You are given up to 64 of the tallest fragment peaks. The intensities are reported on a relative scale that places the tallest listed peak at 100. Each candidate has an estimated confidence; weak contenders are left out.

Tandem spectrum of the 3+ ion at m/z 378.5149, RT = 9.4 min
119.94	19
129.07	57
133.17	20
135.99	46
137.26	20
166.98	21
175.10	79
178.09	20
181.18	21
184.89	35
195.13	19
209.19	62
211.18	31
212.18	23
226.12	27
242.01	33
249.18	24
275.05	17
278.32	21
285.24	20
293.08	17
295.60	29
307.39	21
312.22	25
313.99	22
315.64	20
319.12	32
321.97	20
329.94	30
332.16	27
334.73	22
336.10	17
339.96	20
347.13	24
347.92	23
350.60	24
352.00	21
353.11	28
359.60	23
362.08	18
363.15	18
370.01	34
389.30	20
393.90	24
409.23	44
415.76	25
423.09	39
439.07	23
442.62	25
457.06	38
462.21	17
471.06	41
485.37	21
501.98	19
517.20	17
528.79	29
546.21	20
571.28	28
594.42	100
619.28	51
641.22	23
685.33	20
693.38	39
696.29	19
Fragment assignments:
- y5, 594.42
- b2, 175.10
- b4-H2O, 423.09
- y6, 693.38
- y4, 457.06
- y1, 184.89
- y3, 370.01
- y2, 242.01
- y7++, 415.76
- y6++, 347.13
- y1-H2O, 166.98
Suggested sequence: SSEHVHSQGR[+10.0083]
Est. probability: 0.99
Modifications: a heavy SILAC label on R10
Formula: C38[13C]6H70N14[15N]4O17
Calculated mass: 1132.5249 Da
Error: -1.8 ppm
Intensity explained: 26%
Bonds covered: 8 of 9
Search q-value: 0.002
Protein: ER membrane protein complex subunit 1 (EMC1, Q8N766)
Residues: 715-724
Protein's organism: Homo sapiens
Residues the ladder does not order: none

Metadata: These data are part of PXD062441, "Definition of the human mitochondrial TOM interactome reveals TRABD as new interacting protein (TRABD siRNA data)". Species: Homo sapiens. SILAC-labelled HEK293 Flp-In T-REx cells, siRNA knockdown for 72 h, equal lysate amounts mixed, urea lysis, reduction/alkylation, tryptic in-solution digestion; Vanquish Neo UHPLC coupled to Orbitrap Ascend Tribrid. The proteins underwent trypsin digestion. Acquired on Orbitrap Ascend with HCD. The fragment scans are low resolution (about ±0.5 m/z).